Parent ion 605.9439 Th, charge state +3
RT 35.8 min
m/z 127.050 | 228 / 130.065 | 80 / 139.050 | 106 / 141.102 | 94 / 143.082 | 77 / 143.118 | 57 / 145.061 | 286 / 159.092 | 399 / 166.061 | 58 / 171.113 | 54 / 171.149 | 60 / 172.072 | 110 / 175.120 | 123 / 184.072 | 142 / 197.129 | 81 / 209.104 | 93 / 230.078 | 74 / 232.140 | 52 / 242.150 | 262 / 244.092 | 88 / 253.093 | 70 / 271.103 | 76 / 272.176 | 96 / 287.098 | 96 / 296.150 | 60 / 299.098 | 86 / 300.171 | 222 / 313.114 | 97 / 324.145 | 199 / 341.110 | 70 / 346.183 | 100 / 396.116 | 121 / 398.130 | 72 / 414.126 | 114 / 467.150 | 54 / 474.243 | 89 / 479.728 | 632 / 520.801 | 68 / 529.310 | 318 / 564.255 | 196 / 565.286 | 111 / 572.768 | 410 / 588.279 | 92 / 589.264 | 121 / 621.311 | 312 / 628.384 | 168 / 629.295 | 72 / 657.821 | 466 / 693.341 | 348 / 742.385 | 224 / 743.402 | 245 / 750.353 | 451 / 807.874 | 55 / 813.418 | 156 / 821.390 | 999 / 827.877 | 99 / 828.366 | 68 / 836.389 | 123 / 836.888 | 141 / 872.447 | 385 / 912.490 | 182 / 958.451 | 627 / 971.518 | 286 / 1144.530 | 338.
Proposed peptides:
  GSGNDAGIWHAEFQNGR, near certain
PTMs: none
Calculated mass: 1814.8085 Da
Explained intensity: 69%
Bond coverage: 13 of 16
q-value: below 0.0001
Protein: Uncharacterized protein (FRAAL2378, Q0RN65)
Position in protein: 198-214
Protein's organism: Frankia alni
Peak identities:
m/z 127.050 | 228 "b2-H2O" / 130.065 | 80 "?" / 139.050 | 106 "?" / 141.102 | 94 "?" / 143.082 | 77 "?" / 143.118 | 57 "int. GI-CO" / 145.061 | 286 "b2" / 159.092 | 399 "Imm-W" / 166.061 | 58 "?" / 171.113 | 54 "int. GI" / 171.149 | 60 "?" / 172.072 | 110 "int. GN" / 175.120 | 123 "y1" / 184.072 | 142 "b3-H2O" / 197.129 | 81 "?" / 209.104 | 93 "int. HA" / 230.078 | 74 "int. ND" / 232.140 | 52 "y2" / 242.150 | 262 "int. AGI" / 244.092 | 88 "int. DAG" / 253.093 | 70 "?" / 271.103 | 76 "?" / 272.176 | 96 "int. IW-CO" / 287.098 | 96 "int. GND" / 296.150 | 60 "int. WH-CO" / 299.098 | 86 "b4-NH3" / 300.171 | 222 "int. IW" / 313.114 | 97 "?" / 324.145 | 199 "int. WH" / 341.110 | 70 "?" / 346.183 | 100 "y3" / 396.116 | 121 "?" / 398.130 | 72 "?" / 414.126 | 114 "b5-NH3" / 467.150 | 54 "?" / 474.243 | 89 "y4" / 479.728 | 632 "y8++" / 520.801 | 68 "?" / 529.310 | 318 "?" / 564.255 | 196 "y9-NH3++" / 565.286 | 111 "?" / 572.768 | 410 "y9++" / 588.279 | 92 "?" / 589.264 | 121 "?" / 621.311 | 312 "y5" / 628.384 | 168 "?" / 629.295 | 72 "?" / 657.821 | 466 "y11++" / 693.341 | 348 "y12++" / 742.385 | 224 "?" / 743.402 | 245 "?" / 750.353 | 451 "y6" / 807.874 | 55 "y14++" / 813.418 | 156 "?" / 821.390 | 999 "y7" / 827.877 | 99 "y15-NH3++" / 828.366 | 68 "?" / 836.389 | 123 "y15++" / 836.888 | 141 "y15++ isotope" / 872.447 | 385 "?" / 912.490 | 182 "?" / 958.451 | 627 "y8" / 971.518 | 286 "?" / 1144.530 | 338 "y9".

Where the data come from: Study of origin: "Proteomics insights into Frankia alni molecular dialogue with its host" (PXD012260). Organism(s): Frankia alni ACN14a. The digestion used trypsin. Recorded on Q Exactive.